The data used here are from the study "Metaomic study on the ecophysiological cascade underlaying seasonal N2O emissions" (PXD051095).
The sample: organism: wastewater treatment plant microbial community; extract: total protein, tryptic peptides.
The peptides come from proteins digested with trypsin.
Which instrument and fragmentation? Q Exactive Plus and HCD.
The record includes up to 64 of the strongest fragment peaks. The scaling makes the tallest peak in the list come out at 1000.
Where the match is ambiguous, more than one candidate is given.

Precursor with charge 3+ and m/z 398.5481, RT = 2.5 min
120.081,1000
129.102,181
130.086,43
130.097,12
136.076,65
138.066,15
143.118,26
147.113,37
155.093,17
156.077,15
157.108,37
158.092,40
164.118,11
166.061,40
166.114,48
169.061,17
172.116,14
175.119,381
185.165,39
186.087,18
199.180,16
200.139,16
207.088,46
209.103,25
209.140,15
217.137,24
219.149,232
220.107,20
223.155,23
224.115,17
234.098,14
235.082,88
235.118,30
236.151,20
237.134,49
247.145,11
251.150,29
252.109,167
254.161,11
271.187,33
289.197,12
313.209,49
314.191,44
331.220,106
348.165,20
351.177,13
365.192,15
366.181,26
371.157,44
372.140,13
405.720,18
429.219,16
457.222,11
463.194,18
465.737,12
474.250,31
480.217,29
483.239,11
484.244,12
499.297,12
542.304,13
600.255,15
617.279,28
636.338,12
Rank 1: FVHNHLDRR (probable, 85%)
Elemental formula: C52H80N20O13; Precursor mass error: +0.9 ppm; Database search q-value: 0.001; Protein: Glucose-1-phosphate adenylyltransferase (glgC, A0ABX1TWW2); Residues: 315-323; Precursor neutral mass: 1192.622 Da; Order not fixed by the main ion series: F1-V2, N4-D7
Fragment matches: {"imm(F)": 120.081, "y1-H2O": 157.108, "y1-NH3": 158.092, "y2++": 166.114, "y1": 175.119, "VH-CO internal": 209.140, "a2": 219.149, "HL-CO internal": 223.155, "HN-CO internal": 224.115, "VH internal": 237.134, "b2": 247.145, "HL internal": 251.150, "HN internal": 252.109, "y2-H2O": 313.209, "y2-NH3": 314.191, "y2": 331.220, "VHN internal": 351.177, "NHL internal": 365.192, "b6-NH3++": 366.181, "y6++": 405.720, "y3-NH3": 429.219, "y7-NH3++": 465.737, "y7++": 474.250, "NHLD internal": 480.217, "y4-NH3": 542.304}